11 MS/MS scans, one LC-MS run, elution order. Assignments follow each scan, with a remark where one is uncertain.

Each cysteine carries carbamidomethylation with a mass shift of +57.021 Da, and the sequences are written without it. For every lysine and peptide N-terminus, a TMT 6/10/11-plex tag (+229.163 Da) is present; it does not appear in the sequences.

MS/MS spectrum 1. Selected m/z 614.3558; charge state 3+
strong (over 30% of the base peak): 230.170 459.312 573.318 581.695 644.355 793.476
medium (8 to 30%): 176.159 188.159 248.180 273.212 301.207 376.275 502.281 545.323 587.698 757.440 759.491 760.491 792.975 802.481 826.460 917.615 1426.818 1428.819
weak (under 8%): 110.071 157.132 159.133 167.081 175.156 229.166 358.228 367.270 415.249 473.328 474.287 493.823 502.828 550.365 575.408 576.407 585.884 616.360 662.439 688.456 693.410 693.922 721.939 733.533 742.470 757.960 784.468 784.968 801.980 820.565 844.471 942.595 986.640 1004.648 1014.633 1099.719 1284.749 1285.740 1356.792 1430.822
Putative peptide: AGGSAALS[Phospho]PSKK - 0.99
Molecular formula: C69[13C]12H141N17[15N]3O25P | Matched intensity: 58% | Order not fixed by the main ion series: none
Peak annotations:
| m/z | ion |
|---|---|
| 230.170 | intact tag |
| 273.212 | a1 |
| 301.207 | b1 |
| 358.228 | b2 |
| 367.270 | y2^2 |
| 376.275 | y1 |
| 415.249 | b3 |
| 459.312 | y4^2 |
| 474.287 | a4 |
| 493.823 | y5-H3PO4^2 |
| 502.281 | b4 |
| 545.323 | a5 |
| 550.365 | y6-H3PO4^2 |
| 573.318 | b5 |
| 581.695 | parent-H3PO4^3 |
| 585.884 | y7-H3PO4^2 |
| 616.360 | a6 |
| 644.355 | b6 |
| 721.939 | y11-H3PO4^2 |
| 733.533 | y2 |
| 757.440 | b7 |
| 820.565 | y3 |
| 826.460 | b8-H3PO4 |
| 917.615 | y4 |
| 986.640 | y5-H3PO4 |
| 1099.719 | y6-H3PO4 |

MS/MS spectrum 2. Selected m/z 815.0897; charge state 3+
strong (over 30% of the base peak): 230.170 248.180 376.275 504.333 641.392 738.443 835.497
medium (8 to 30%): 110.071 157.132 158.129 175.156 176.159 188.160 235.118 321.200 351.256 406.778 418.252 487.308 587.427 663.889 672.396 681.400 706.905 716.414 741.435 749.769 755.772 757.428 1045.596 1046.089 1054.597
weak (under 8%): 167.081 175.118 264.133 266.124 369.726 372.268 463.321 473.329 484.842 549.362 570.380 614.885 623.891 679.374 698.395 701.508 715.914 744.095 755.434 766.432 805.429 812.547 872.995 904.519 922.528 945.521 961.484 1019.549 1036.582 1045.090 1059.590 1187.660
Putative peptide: KRS[Phospho]LATMDS[Phospho]PPHQK - 0.99
Molecular formula: C91[13C]12H176N25[15N]3O33P2S | Matched intensity: 56% | Order not fixed by the main ion series: S3-S9
Peak annotations:
| m/z | ion |
|---|---|
| 110.071 | imm. H |
| 230.170 | intact tag |
| 235.118 | int PH |
| 266.124 | int HQ |
| 321.200 | y3^2 |
| 369.726 | y4^2 |
| 372.268 | b2^2 |
| 376.275 | y1 |
| 406.778 | b3-H3PO4^2 |
| 418.252 | y5^2 |
| 463.321 | b4-H3PO4^2 |
| 487.308 | y2-NH3 |
| 504.333 | y2 |
| 549.362 | b6-H3PO4^2 |
| 587.427 | b1 |
| 614.885 | b7-H3PO4^2 |
| 641.392 | y3 |
| 672.396 | b8-H3PO4^2 |
| 738.443 | y4 |
| 812.547 | b3-H3PO4 |
| 835.497 | y5 |
| 904.519 | y6-H3PO4 |
| 1019.549 | y7-H3PO4 |

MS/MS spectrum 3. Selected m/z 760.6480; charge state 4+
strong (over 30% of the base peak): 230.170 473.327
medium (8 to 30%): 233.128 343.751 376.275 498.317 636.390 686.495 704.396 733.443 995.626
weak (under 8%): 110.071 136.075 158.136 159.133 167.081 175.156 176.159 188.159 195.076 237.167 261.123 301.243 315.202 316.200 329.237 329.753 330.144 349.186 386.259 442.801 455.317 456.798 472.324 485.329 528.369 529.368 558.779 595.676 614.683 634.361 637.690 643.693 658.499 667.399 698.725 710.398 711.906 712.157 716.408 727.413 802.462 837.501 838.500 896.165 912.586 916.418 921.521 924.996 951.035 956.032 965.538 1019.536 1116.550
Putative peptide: VKPET[Phospho]PPRQSHSGSIS[Phospho]PYPK - 0.80; alternatively VKPET[Phospho]PPRQSHSGS[Phospho]ISPYPK - 0.10
The fragments leave the site open.
Peak annotations (first sequence):
| m/z | ion |
|---|---|
| 110.071 | imm. H |
| 136.075 | imm. Y |
| 230.170 | intact tag |
| 233.128 | int PY-CO |
| 237.167 | y2^2 |
| 261.123 | int PY |
| 301.243 | a1 |
| 329.237 | b1 |
| 343.751 | b2^2 |
| 376.275 | y1 |
| 455.317 | y2-H2O |
| 456.798 | b4^2 |
| 473.327 | y2 |
| 498.317 | b5-H3PO4^2 |
| 636.390 | y3 |
| 658.499 | a2 |
| 686.495 | b2 |
| 733.443 | y4 |
| 802.462 | y5-H3PO4 |
| 912.586 | b4 |
| 921.521 | b13-H3PO4^2 |
| 924.996 | y15-H3PO4^2 |
| 995.626 | b5-H3PO4 |

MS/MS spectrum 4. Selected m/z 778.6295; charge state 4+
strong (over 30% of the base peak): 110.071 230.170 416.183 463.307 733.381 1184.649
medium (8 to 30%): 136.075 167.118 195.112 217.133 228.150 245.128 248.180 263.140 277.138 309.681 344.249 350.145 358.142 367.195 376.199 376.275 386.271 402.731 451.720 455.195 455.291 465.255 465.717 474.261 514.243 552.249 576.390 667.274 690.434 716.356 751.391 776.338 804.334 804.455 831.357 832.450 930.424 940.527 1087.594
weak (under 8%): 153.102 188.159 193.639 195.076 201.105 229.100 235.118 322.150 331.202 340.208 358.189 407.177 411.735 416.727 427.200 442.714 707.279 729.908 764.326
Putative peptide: RS[Phospho]YDVPPPPMEPDHPFYSNISK - 0.99
Molecular formula: C133[13C]8H210N31[15N]2O42PS | Matched intensity: 77% | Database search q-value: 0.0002 | Order not fixed by the main ion series: Y3-D4, P7-H14, Y17-S18
Peak annotations:
| m/z | ion |
|---|---|
| 110.071 | imm. H |
| 136.075 | imm. Y |
| 167.118 | int PP-CO |
| 193.639 | b1^2 |
| 195.112 | int PP |
| 201.105 | int PM-CO |
| 217.133 | int PF-CO |
| 228.150 | b2-H3PO4^2 |
| 229.100 | int PM |
| 230.170 | intact tag |
| 235.118 | int HP |
| 245.128 | int PF |
| 277.138 | b2^2 |
| 309.681 | b3-H3PO4^2 |
| 350.145 | int PDH |
| 358.142 | int PME |
| 367.195 | b4-H3PO4^2 |
| 376.275 | y1 |
| 386.271 | b1 |
| 407.177 | b4-H2O^2 |
| 416.183 | b4^2 |
| 416.727 | b5-H3PO4^2 |
| 455.195 | int PPME |
| 455.291 | b2-H3PO4 |
| 463.307 | y2 |
| 465.255 | b6-H3PO4^2 |
| 465.717 | b5^2 |
| 514.243 | b6^2 |
| 552.249 | int PPPME |
| 576.390 | y3 |
| 667.274 | int PPMEPD |
| 690.434 | y4 |
| 707.279 | int PMEPDH |
| 733.381 | b4-H3PO4 |
| 831.357 | b4 |
| 832.450 | b5-H3PO4 |
| 930.424 | b5 |
| 940.527 | y6 |
| 1087.594 | y7 |
| 1184.649 | y8 |

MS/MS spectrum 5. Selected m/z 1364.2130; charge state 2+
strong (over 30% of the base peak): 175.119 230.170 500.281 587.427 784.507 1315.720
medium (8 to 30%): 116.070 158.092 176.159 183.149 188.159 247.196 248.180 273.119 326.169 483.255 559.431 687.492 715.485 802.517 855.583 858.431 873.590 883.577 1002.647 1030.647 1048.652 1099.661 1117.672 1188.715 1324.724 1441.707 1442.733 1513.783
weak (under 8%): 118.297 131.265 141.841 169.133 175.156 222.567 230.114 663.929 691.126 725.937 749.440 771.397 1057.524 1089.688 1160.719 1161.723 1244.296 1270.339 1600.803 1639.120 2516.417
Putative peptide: KQSVFS[Phospho]APSLSAGASAAEPLDR - 0.95
Molecular formula: C110[13C]8H194N29[15N]2O40P | Matched intensity: 62% | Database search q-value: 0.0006 | Order not fixed by the main ion series: V4-F5, S6-S11, A12-A14, A16-E18, P19-D21
Peak annotations:
| m/z | ion |
|---|---|
| 158.092 | y1-NH3 |
| 175.119 | y1 |
| 230.114 | int ASA |
| 230.170 | intact tag |
| 273.119 | y2-NH3 |
| 326.169 | int PLD |
| 483.255 | y4-NH3 |
| 500.281 | y4 |
| 559.431 | a1 |
| 587.427 | b1 |
| 687.492 | a2 |
| 715.485 | b2 |
| 771.397 | y7 |
| 784.507 | b3-H2O |
| 802.517 | b3 |
| 858.431 | y8 |
| 883.577 | b4-H2O |
| 1030.647 | b5-H2O |
| 1048.652 | b5 |
| 1057.524 | y11 |
| 1117.672 | b6-H3PO4 |
| 1188.715 | b7-H3PO4 |

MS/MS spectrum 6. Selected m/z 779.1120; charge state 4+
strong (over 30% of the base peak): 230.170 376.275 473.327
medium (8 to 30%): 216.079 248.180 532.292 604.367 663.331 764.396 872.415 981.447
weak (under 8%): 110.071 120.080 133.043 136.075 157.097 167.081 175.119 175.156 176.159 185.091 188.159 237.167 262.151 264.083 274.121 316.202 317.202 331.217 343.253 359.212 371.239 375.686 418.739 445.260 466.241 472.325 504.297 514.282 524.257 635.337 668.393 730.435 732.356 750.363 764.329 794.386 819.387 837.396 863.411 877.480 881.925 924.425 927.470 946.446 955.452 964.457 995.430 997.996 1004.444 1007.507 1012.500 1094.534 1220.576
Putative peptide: TNSMSSSGLGS[Phospho]PNRSS[Phospho]PSIICMPK - 0.65; alternatively TNSMSSSGLGS[Phospho]PNRSSPS[Phospho]IICMPK - 0.15; alternatively TNSMSSSGLGS[Phospho]PNRS[Phospho]SPSIICMPK - 0.15
The fragments leave the site open.
Peak annotations (first sequence):
| m/z | ion |
|---|---|
| 133.043 | imm. C(cam) |
| 157.097 | int PS-CO |
| 167.081 | int PS-H2O |
| 185.091 | int PS |
| 230.170 | intact tag |
| 237.167 | y2^2 |
| 274.121 | int IC |
| 331.217 | b1 |
| 376.275 | y1 |
| 445.260 | b2 |
| 473.327 | y2 |
| 504.297 | a3 |
| 514.282 | b3-H2O |
| 532.292 | b3 |
| 604.367 | y3 |
| 635.337 | a4 |
| 663.331 | b4 |
| 732.356 | b5-H2O |
| 750.363 | b5 |
| 764.396 | y4 |
| 794.386 | b14-H3PO4^2 |
| 819.387 | b6-H2O |
| 837.396 | b6 |
| 877.480 | y5 |
| 924.425 | b7 |
| 981.447 | b8 |
| 1094.534 | b9 |
| 1220.576 | b11-H3PO4 |

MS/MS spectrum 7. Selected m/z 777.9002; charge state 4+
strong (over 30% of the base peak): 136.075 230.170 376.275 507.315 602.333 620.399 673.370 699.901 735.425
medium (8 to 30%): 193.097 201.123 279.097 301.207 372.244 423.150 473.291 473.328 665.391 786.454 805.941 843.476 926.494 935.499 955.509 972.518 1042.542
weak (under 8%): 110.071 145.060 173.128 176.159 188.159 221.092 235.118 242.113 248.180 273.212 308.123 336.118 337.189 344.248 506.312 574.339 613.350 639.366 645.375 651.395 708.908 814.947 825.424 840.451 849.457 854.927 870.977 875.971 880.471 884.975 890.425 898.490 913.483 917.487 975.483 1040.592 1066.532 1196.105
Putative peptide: AATEALGEKS[Phospho]PDSATVSGYDIMK - 0.98
Molecular formula: C123[13C]12H222N28[15N]3O47PS | Matched intensity: 84% | Order not fixed by the main ion series: S10-D12, S13-V16
Peak annotations:
| m/z | ion |
|---|---|
| 136.075 | imm. Y |
| 145.060 | int SG |
| 173.128 | int TV-CO |
| 193.097 | int GY-CO |
| 201.123 | int TV |
| 221.092 | int GY |
| 230.170 | intact tag |
| 273.212 | a1 |
| 279.097 | int YD |
| 301.207 | b1 |
| 308.123 | int SGY |
| 336.118 | int GYD |
| 344.248 | a2 |
| 372.244 | b2 |
| 376.275 | y1 |
| 423.150 | int SGYD |
| 473.291 | b3 |
| 507.315 | y2 |
| 574.339 | a4 |
| 602.333 | b4 |
| 620.399 | y3 |
| 645.375 | a5 |
| 665.391 | b9^2 |
| 673.370 | b5 |
| 699.901 | b10-H3PO4^2 |
| 735.425 | y4 |
| 786.454 | b6 |
| 805.941 | b12-H3PO4^2 |
| 843.476 | b7 |
| 849.457 | b13-H3PO4^2 |
| 854.927 | b12^2 |
| 880.471 | y5-H2O |
| 884.975 | b14-H3PO4^2 |
| 898.490 | y5 |
| 935.499 | b15-H3PO4^2 |
| 955.509 | y6 |
| 972.518 | b8 |
| 975.483 | b15-H2O^2 |
| 1042.542 | y7 |
| 1196.105 | b20-H3PO4^2 |

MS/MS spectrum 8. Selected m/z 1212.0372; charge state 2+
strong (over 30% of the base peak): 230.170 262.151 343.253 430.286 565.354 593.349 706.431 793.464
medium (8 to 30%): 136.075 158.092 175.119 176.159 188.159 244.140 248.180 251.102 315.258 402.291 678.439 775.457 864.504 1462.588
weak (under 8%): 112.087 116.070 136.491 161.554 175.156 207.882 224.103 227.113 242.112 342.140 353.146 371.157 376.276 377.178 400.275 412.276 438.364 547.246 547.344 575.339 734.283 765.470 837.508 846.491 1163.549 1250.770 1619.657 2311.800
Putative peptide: LSYLSAPGSEYSMYS[Phospho]TDSR - 0.40; alternatively LSYLSAPGSEYSMYST[Phospho]DSR - 0.30; alternatively LSYLSAPGS[Phospho]EYSMYSTDSR - 0.15; alternatively LSYLSAPGSEYS[Phospho]MYSTDSR - 0.10
The fragments leave the site open.
Peak annotations (first sequence):
| m/z | ion |
|---|---|
| 112.087 | imm. R-NH3 |
| 136.075 | imm. Y |
| 158.092 | y1-NH3 |
| 175.119 | y1 |
| 224.103 | int PGS-H2O |
| 230.170 | intact tag |
| 242.112 | int PGS |
| 244.140 | y2-H2O |
| 251.102 | int SY |
| 262.151 | y2 |
| 315.258 | a1 |
| 343.253 | b1 |
| 371.157 | int PGSE |
| 377.178 | y3 |
| 402.291 | a2 |
| 412.276 | b2-H2O |
| 430.286 | b2 |
| 547.246 | y5-H3PO4 |
| 565.354 | a3 |
| 575.339 | b3-H2O |
| 593.349 | b3 |
| 678.439 | a4 |
| 706.431 | b4 |
| 765.470 | a5 |
| 775.457 | b5-H2O |
| 793.464 | b5 |
| 846.491 | b6-H2O |
| 864.504 | b6 |
| 1619.657 | y15-H3PO4 |

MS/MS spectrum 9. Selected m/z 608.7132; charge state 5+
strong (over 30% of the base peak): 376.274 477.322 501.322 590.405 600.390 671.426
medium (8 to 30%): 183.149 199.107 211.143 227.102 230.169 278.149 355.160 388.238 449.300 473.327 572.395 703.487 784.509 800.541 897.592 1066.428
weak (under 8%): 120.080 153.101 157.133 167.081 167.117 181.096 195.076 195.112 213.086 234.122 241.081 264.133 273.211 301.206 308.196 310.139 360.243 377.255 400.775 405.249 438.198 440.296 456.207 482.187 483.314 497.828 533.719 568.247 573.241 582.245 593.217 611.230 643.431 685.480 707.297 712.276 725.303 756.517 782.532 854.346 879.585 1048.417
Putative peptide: ASLVALPEQTAS[Phospho]EEET[Phospho]PPPLLTK - 0.45; alternatively ASLVALPEQT[Phospho]ASEEET[Phospho]PPPLLTK - 0.40; alternatively ASLVALPEQT[Phospho]AS[Phospho]EEETPPPLLTK - 0.15
The fragments leave the site open.
Peak annotations (first sequence):
| m/z | ion |
|---|---|
| 167.117 | int PP-CO |
| 183.149 | int LP-CO |
| 195.112 | int PP |
| 199.107 | int PE-CO |
| 211.143 | int LP |
| 227.102 | int PE |
| 230.169 | intact tag |
| 273.211 | a1 |
| 301.206 | b1 |
| 308.196 | int PPL |
| 355.160 | int PEQ |
| 360.243 | a2 |
| 376.274 | y1 |
| 388.238 | b2 |
| 400.775 | y5^2 |
| 405.249 | int PPPL |
| 440.296 | y6-H2O^2 |
| 449.300 | y6^2 |
| 456.207 | int PEQT |
| 473.327 | a3 |
| 477.322 | y2 |
| 483.314 | b3-H2O |
| 497.828 | y7^2 |
| 501.322 | b3 |
| 572.395 | y3-H2O |
| 590.405 | y3 |
| 600.390 | b4 |
| 643.431 | a5 |
| 671.426 | b5 |
| 685.480 | y4-H2O |
| 703.487 | y4 |
| 756.517 | a6 |
| 782.532 | y5-H2O |
| 784.509 | b6 |
| 800.541 | y5 |
| 879.585 | y6-H2O |
| 897.592 | y6 |

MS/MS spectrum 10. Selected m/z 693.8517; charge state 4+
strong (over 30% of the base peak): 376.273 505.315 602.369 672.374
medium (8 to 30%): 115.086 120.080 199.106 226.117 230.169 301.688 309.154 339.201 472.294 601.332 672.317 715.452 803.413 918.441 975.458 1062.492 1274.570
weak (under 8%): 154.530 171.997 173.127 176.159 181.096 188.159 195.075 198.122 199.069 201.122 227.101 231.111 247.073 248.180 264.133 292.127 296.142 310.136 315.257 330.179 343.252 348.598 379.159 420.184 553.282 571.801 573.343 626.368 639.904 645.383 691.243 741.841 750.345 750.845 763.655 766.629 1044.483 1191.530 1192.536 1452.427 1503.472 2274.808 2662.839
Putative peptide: IEEAMDGSET[Phospho]PQLFTVLPEK - 0.75; alternatively IEEAMDGSETPQLFT[Phospho]VLPEK - 0.25
The fragments leave the site open.
Peak annotations (first sequence):
| m/z | ion |
|---|---|
| 120.080 | imm. F |
| 173.127 | int TV-CO |
| 198.122 | int PQ-CO |
| 199.106 | int PE-CO |
| 201.122 | int TV |
| 226.117 | int PQ |
| 227.101 | int PE |
| 230.169 | intact tag |
| 247.073 | int MD |
| 301.688 | y3^2 |
| 315.257 | a1 |
| 339.201 | int PQL |
| 343.252 | b1 |
| 376.273 | y1 |
| 472.294 | b2 |
| 505.315 | y2 |
| 573.343 | a3 |
| 601.332 | b3 |
| 602.369 | y3 |
| 672.374 | b4 |
| 715.452 | y4 |
| 803.413 | b5 |
| 918.441 | b6 |
| 975.458 | b7 |
| 1044.483 | b8-H2O |
| 1062.492 | b8 |
| 1191.530 | b9 |
| 1192.536 | b9 iso1 |
| 1274.570 | b10-H3PO4 |

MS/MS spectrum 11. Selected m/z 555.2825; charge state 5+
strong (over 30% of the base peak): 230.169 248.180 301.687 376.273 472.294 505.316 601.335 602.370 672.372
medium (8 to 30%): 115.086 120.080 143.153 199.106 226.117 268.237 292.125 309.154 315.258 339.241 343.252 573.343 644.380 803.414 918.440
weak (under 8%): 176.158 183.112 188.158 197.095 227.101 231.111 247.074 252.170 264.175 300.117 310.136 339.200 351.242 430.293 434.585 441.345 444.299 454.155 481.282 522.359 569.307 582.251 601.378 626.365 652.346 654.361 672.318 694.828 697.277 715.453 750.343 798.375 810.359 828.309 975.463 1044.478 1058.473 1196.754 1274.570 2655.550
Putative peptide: IEEAMDGSET[Phospho]PQLFTVLPEK - 0.60; alternatively IEEAMDGS[Phospho]ETPQLFTVLPEK - 0.30
The fragments leave the site open.
Peak annotations (first sequence):
| m/z | ion |
|---|---|
| 120.080 | imm. F |
| 199.106 | int PE-CO |
| 226.117 | int PQ |
| 227.101 | int PE |
| 230.169 | intact tag |
| 247.074 | int MD |
| 301.687 | y3^2 |
| 315.258 | a1 |
| 339.200 | int PQL |
| 343.252 | b1 |
| 376.273 | y1 |
| 444.299 | a2 |
| 472.294 | b2 |
| 505.316 | y2 |
| 573.343 | a3 |
| 601.335 | b3 |
| 602.370 | y3 |
| 644.380 | a4 |
| 654.361 | b4-H2O |
| 672.372 | b4 |
| 715.453 | y4 |
| 803.414 | b5 |
| 918.440 | b6 |
| 975.463 | b7 |
| 1044.478 | b8-H2O |
| 1274.570 | b10-H3PO4 |

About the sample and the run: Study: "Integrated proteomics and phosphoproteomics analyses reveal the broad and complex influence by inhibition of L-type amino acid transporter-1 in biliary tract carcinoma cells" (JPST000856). Species: Homo sapiens. Recorded for this sample: strain: KKU-213; material: biliary tract cancer cells; extract: IMAC phosphopeptide enrichment. Digestion was done with trypsin. The instrument was Q Exactive.